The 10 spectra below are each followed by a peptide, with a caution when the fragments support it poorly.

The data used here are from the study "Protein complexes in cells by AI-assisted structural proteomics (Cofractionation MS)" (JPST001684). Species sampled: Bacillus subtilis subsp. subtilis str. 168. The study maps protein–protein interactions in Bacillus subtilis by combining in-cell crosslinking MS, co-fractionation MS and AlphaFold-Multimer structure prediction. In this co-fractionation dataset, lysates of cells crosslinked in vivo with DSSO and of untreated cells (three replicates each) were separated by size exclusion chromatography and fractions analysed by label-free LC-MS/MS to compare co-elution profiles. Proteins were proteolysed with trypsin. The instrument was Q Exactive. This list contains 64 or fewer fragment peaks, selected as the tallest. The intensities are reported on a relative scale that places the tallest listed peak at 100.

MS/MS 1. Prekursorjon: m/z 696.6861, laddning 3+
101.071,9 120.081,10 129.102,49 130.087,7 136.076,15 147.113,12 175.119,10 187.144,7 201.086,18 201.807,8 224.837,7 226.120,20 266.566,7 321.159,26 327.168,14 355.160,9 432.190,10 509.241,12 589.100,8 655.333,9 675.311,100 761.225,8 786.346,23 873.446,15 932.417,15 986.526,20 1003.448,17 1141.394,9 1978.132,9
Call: AFKPNDSILVAEQPEQC[+71.0371]K - probable, 90%
From protein: Uncharacterized protein YyaL (yyaL, P37512)
Location: 627-644
Measured neutral mass: 2087.036 Da
Peak identities: 101.07 -> immonium Q | 120.08 -> immonium F | 129.10 -> y1-H2O | 130.09 -> y1-NH3 | 147.11 -> y1 | 201.09 -> internal-AE | 226.12 -> internal-QP | 321.16 -> y2 | 355.16 -> internal-EQP | 432.19 -> y3-NH3 | 675.31 -> y5 | 786.35 -> y6-NH3 | 873.45 -> b8 | 932.42 -> y7 | 986.53 -> b9 | 1003.45 -> y8

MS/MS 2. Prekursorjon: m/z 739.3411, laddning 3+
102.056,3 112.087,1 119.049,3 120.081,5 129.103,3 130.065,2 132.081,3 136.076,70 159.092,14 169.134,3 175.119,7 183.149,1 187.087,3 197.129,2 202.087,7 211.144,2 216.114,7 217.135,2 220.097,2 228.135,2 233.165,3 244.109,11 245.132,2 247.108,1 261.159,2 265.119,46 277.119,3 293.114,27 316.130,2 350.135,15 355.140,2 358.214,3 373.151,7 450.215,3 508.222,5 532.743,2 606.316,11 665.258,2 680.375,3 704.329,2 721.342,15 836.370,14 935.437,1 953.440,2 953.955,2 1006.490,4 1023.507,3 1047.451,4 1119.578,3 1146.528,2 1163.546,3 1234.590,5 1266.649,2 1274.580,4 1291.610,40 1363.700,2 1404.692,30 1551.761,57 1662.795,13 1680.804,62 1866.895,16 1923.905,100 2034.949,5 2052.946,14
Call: YEGWEFLGAVLDDDRTC[+71.0371]R - probable, 90%
From protein: Succinate dehydrogenase flavoprotein subunit (sdhA, P08065)
Location: 155-172
Measured neutral mass: 2215.001 Da
Peak identities: 102.06 -> immonium E | 112.09 -> immonium R-NH3 | 120.08 -> immonium F | 136.08 -> immonium Y | 159.09 -> immonium W | 175.12 -> y1 | 216.11 -> internal-GW-CO | 228.14 -> internal-GAV | 233.17 -> internal-FL-CO | 244.11 -> internal-GW | 261.16 -> internal-FL | 265.12 -> a2 | 277.12 -> internal-EF | 293.11 -> b2 | 316.13 -> internal-WE | 350.14 -> b3 | 355.14 -> internal-EGW-H2O | 373.15 -> internal-EGW | 450.22 -> y3 | 532.74 -> y8++ | 606.32 -> y4 | 665.26 -> b5 | 721.34 -> y5 | 836.37 -> y6 | 1047.45 -> y8-NH3 | 1146.53 -> y9-NH3 | 1163.55 -> y9 | 1234.59 -> y10 | 1274.58 -> y11-NH3 | 1291.61 -> y11 | 1404.69 -> y12 | 1551.76 -> y13 | 1662.80 -> y14-H2O | 1680.80 -> y14 | 1866.90 -> y15 | 1923.91 -> y16 | 2034.95 -> y17-H2O | 2052.95 -> y17

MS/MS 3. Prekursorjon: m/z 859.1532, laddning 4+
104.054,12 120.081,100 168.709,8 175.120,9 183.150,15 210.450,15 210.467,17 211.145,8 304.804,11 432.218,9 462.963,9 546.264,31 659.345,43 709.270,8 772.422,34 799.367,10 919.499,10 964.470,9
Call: ETGEVKDQDVFMGDFPIMTDTGTFIINGAER - possible, 60%
Measured neutral mass: 3432.584 Da
Peak identities: 104.05 -> immonium M | 120.08 -> immonium F | 175.12 -> y1 | 183.15 -> internal-PI-CO | 211.15 -> internal-PI | 432.22 -> y4 | 546.26 -> y5 | 659.35 -> y6 | 772.42 -> y7 | 919.50 -> y8

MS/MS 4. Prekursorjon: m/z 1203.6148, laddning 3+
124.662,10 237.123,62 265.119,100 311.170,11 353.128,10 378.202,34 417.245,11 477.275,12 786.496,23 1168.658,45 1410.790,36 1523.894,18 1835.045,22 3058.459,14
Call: TYIVSQFEDAGVGYNMPAAAILEGPLDIQKLER - probable, 90%
Elemental formula: C162H254N40O51S
Monoisotopic mass: 3607.8232 Da
From protein: Surfactin synthase subunit 1 (srfAA, P27206)
Location: 1071-1103
Measured neutral mass: 3607.823 Da
Peak identities: 237.12 -> a2 | 265.12 -> b2 | 311.17 -> internal-PAAA | 378.20 -> b3 | 417.25 -> y3 | 477.28 -> b4 | 786.50 -> y6 | 1168.66 -> y10 | 1410.79 -> y12 | 1523.89 -> y13

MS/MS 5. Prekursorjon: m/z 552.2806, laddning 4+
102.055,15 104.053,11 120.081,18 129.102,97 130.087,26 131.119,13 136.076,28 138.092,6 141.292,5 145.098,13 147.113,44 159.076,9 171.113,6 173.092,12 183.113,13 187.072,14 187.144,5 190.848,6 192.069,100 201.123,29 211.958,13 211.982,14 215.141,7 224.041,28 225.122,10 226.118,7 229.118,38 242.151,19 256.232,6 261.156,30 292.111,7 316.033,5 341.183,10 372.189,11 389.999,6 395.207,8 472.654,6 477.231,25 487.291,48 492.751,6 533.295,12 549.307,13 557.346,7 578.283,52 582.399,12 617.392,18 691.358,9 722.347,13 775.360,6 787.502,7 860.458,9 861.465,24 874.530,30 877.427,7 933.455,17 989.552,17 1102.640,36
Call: KYKPHGVC[+71.0371]LMTGEITSENK - probable, 90%
From protein: Putative transition state regulator Abh (abh, P39758)
Location: 47-65
Measured neutral mass: 2205.093 Da
Peak identities: 102.06 -> immonium E | 104.05 -> immonium M | 129.10 -> y1-H2O | 130.09 -> y1-NH3 | 136.08 -> immonium Y | 147.11 -> y1 | 261.16 -> y2 | 372.19 -> y3-H2O | 477.23 -> y4 | 492.75 -> b8++ | 549.31 -> b9++ | 578.28 -> y5 | 691.36 -> y6 | 877.43 -> y8

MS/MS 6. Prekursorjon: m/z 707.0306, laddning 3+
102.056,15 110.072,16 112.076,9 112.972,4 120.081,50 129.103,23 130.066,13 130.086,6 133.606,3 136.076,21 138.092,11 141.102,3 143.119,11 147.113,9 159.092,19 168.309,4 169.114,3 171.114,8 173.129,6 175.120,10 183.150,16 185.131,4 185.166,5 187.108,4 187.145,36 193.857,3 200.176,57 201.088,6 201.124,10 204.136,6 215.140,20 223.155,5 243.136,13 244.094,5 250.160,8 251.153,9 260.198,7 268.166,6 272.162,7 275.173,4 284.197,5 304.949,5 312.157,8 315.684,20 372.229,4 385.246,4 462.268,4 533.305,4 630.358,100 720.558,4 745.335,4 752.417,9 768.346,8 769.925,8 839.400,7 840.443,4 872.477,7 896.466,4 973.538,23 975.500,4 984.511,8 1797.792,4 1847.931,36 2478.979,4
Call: LSELEQM[Oxidation]WLTELPAVTSR - probable, 90%
Elemental formula: C93H151N23O31S
Monoisotopic mass: 2118.0667 Da
From protein: Aminodeoxychorismate synthase component 1 (pabB, P28820)
Location: 166-183
Measured neutral mass: 2118.070 Da
Peak identities: 102.06 -> immonium E | 159.09 -> immonium W | 173.13 -> a2 | 175.12 -> y1 | 201.12 -> b2 | 268.17 -> internal-PAV | 272.16 -> internal-AVT | 312.16 -> b3-H2O | 315.68 -> y6++ | 372.23 -> y7++ | 462.27 -> y4 | 533.31 -> y5 | 630.36 -> y6 | 872.48 -> y8 | 973.54 -> y9

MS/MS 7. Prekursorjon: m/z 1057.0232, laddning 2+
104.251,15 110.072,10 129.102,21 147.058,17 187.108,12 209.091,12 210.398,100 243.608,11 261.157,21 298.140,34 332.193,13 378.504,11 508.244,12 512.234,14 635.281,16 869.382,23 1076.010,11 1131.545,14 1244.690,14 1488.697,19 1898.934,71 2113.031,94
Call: DVPEALHQQILSFC[+71.0371]EANK - probable, 90%
From protein: Surfactin synthase subunit 1 (srfAA, P27206)
Location: 230-247
Measured neutral mass: 2112.032 Da
Peak identities: 110.07 -> immonium H | 129.10 -> y1-H2O | 187.11 -> a2 | 261.16 -> y2 | 298.14 -> internal-PEA | 332.19 -> y3 | 512.23 -> b5 | 635.28 -> y5 | 869.38 -> y7 | 1898.93 -> y16 | 2113.03 -> parent

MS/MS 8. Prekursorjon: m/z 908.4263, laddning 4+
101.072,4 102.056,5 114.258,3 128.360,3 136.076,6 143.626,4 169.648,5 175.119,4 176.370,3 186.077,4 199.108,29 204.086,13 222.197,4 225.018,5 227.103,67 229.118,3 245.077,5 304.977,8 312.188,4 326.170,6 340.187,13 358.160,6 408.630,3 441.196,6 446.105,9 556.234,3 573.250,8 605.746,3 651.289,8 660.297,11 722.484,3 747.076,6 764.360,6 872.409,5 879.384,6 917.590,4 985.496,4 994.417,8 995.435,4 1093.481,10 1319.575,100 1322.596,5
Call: LSQDEIDALLNGTGSTLDEPEIPEVDDLSEMER - probable, 90%
Elemental formula: C151H244N38O63S
Monoisotopic mass: 3629.6778 Da
From protein: Flagellar motor switch phosphatase FliY (fliY, P24073)
Location: 6-38
Measured neutral mass: 3629.676 Da
Peak identities: 101.07 -> immonium Q | 102.06 -> immonium E | 175.12 -> y1 | 199.11 -> internal-EP-CO | 227.10 -> internal-EP | 229.12 -> internal-ID | 245.08 -> internal-DE | 326.17 -> internal-PEV | 340.19 -> internal-PEI | 358.16 -> internal-DEI | 441.20 -> internal-PEVD | 573.25 -> b5 | 660.30 -> y11++ | 764.36 -> y6 | 872.41 -> b8 | 879.38 -> y7 | 985.50 -> b9 | 994.42 -> y8 | 1093.48 -> y9 | 1319.58 -> y11

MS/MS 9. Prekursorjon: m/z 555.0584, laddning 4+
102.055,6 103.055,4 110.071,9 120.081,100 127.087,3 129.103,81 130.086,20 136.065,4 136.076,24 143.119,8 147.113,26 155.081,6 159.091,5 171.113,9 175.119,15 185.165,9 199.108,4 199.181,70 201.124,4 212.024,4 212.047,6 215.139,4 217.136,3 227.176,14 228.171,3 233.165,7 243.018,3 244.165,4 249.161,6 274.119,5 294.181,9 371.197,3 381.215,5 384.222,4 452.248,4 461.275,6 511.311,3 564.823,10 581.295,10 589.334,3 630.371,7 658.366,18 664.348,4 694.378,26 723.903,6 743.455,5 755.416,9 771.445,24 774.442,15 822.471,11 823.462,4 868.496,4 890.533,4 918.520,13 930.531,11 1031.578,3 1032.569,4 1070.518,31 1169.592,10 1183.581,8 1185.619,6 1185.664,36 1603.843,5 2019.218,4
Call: IIVDRLGVDEADVKLEASFK - probable, 90%
Elemental formula: C99H165N25O32
Monoisotopic mass: 2216.2052 Da
From protein: Acyl carrier protein (acpA, P80643)
Location: 11-30
Measured neutral mass: 2216.204 Da
Peak identities: 102.06 -> immonium E | 120.08 -> immonium F | 129.10 -> y1-H2O | 130.09 -> y1-NH3 | 147.11 -> y1 | 199.18 -> a2 | 227.18 -> b2 | 294.18 -> y2 | 381.22 -> y3 | 452.25 -> y4 | 461.28 -> y8++ | 581.30 -> y5 | 589.33 -> b16+++ | 664.35 -> y18+++ | 694.38 -> y6 | 822.47 -> y7 | 1603.84 -> y15-NH3

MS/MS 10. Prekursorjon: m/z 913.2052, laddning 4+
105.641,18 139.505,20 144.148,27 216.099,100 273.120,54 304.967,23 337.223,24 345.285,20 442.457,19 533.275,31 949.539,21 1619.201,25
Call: NTGLTPGPIANAGMSSWEAALHPDKTDYLYFLAK - possible, 60%
Measured neutral mass: 3648.792 Da
Peak identities: 216.10 -> b2 | 273.12 -> b3